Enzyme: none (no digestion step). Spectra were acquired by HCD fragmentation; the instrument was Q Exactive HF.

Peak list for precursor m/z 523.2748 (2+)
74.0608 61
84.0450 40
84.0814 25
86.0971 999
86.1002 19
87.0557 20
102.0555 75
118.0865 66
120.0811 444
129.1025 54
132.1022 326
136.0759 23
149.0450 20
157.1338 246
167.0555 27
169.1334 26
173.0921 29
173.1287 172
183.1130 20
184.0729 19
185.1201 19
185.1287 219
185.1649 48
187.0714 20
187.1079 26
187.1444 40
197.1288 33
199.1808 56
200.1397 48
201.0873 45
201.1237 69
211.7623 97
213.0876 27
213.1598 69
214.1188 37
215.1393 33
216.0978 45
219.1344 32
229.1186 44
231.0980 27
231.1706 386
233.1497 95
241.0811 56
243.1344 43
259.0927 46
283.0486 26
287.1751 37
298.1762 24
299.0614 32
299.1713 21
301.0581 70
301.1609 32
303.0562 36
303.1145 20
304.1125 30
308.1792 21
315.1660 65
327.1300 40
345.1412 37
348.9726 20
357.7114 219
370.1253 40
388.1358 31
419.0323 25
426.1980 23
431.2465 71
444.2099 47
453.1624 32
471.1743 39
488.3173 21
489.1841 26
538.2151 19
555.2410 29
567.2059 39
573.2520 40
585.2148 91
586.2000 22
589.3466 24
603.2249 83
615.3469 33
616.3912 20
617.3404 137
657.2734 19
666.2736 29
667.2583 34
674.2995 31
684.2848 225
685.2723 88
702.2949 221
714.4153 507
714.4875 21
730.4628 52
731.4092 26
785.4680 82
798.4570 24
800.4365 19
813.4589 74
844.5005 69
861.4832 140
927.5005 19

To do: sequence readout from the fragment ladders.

Precursor: m/z 523.2748; charge: 2+; neutral mass: 1044.535 Da.

With a proton (1.007) as the starting point, the b ladder from the N-terminus reads:
b2 259.0927: +258.0854 = maybe E + E
b3 388.1358: +129.0431 = E
b4 489.1841: +101.0483 = T
b5 603.2249: +114.0408 = N
b6 702.2949: +99.0700 = V
Remainder from the last b ion to MH+ minus water: 325.24 = an open gap

That gives (258.0854 Da)ETNV(325.24 Da); these steps do not settle the rest.

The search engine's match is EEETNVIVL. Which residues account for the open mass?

258.0854 Da is EE, whose residues add up to 258.085.
325.24 Da is IVL, whose residues add up to 325.237.
Peptide mass: 1044.534 Da (calculated).

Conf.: 99%
Identified fragments:
ion	m/z
L/I immonium	86.0971
y2	231.1706
y1	132.1022
b6-H2O	684.2848
b6	702.2949
b5-H2O	585.2148
b6-NH3	685.2723
b5	603.2249
a1	102.0555
y2-H2O	213.1598
internal TNV	315.1660
T immonium	74.0608
b2-H2O	241.0811
internal ETNV	444.2099
b2	259.0927
b3-H2O	370.1253
internal ETN-H2O	327.1300
E-H2O immonium	84.0450
b4-H2O	471.1743
internal ETN	345.1412
b3	388.1358
a6	674.2995
a2	231.0980
b4	489.1841
b5-NH3	586.2000
N immonium	87.0557